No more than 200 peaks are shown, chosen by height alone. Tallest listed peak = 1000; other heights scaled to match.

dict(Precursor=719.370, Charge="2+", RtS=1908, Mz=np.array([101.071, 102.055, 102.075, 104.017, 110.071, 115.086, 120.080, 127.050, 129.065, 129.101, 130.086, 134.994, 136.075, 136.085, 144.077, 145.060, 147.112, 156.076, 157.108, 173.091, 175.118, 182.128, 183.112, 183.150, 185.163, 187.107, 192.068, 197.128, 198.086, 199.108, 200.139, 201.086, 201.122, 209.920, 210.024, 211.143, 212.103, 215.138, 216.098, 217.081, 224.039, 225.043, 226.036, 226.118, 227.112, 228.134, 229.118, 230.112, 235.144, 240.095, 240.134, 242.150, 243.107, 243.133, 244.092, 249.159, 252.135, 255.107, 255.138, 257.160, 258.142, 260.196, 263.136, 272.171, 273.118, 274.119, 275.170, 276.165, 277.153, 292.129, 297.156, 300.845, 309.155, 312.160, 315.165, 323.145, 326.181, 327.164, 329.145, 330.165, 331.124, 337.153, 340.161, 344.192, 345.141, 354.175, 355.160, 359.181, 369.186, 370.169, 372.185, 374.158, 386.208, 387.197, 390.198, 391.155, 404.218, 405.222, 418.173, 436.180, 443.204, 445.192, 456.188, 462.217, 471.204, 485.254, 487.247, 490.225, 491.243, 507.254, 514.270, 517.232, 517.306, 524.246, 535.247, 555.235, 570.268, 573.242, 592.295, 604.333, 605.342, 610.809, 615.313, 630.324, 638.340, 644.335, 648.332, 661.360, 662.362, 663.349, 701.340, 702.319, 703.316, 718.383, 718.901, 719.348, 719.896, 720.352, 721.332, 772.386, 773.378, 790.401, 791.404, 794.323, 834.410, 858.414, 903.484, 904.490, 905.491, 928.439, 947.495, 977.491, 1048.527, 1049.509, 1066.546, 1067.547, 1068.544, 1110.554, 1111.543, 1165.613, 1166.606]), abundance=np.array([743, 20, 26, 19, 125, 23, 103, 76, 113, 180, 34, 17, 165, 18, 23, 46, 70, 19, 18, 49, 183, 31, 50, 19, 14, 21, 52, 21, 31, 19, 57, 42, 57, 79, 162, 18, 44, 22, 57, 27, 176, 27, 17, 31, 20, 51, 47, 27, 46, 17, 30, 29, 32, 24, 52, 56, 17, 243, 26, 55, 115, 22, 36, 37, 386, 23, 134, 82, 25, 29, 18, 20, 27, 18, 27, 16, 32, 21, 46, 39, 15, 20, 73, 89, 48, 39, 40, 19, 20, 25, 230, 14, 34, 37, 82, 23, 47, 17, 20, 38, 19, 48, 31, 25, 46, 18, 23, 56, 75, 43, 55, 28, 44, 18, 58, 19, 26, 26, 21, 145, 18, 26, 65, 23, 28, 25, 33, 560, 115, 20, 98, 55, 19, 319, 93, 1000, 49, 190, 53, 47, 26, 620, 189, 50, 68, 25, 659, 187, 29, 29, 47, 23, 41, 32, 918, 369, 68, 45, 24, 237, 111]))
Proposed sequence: GSQVYIEGSLQTR
Assignment confidence: 99%
Share of listed intensity explained: 59%
Cleavages seen: 11 of 12
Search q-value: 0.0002
Observed mass: 1436.725 Da
Residues the ladder does not order: G1-S2
Peak annotations:
1066.546	y9
101.071	immonium Q
903.484	y8
790.401	y7
661.360	y6
273.118	b3
1067.547	y9 M+1
255.107	b3-H2O
1165.613	y10
372.185	b4
791.404	y7 M+1
904.490	y8 M+1
175.118	y1
136.075	immonium Y
604.333	y5
662.362	y6 M+1
258.142	int GSL
1166.606	y10 M+1
344.192	a4
276.165	y2
127.050	b2-H2O
1068.544	y9 M+2
535.247	b5
201.122	int SL
216.098	int SQ
200.139	int QV-CO
249.159	int YI-CO
228.134	int QV
183.112	int SL-H2O
404.218	y3
772.386	y7-H2O
145.060	b2
235.144	int VY-CO
517.306	y4
212.103	int QT-H2O
507.254	a5
1048.527	y9-H2O
355.160	b4-NH3
354.175	b4-H2O
387.197	y3-NH3
263.136	int VY
386.208	y3-H2O
648.332	b6
198.086	int SQ-H2O
240.134	int GSL-H2O
242.150	int LQ
905.491	y8 M+2
517.232	b5-H2O
638.340	y11-H2O++
230.112	int QT
315.165	int SQV
102.075	immonium Q M+1
773.378	y7-NH3
277.153	int YI
644.335	y6-NH3
243.133	int IE
274.119	b3 M+1
630.324	b6-H2O
215.138	int IE-CO
102.055	immonium E
297.156	int SQV-H2O
157.108	y1-H2O
605.342	y5 M+1
405.222	y3 M+1
Likely interfering peptide: AEQYLLENETTK, 2+, precursor 719.86. Ions: y1 147.112, b2 201.086, b3 329.145, y6 721.332, y7 834.410, y8 947.495, y9 1110.554

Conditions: Digest: trypsin. Acquisition instrument: Q Exactive HF.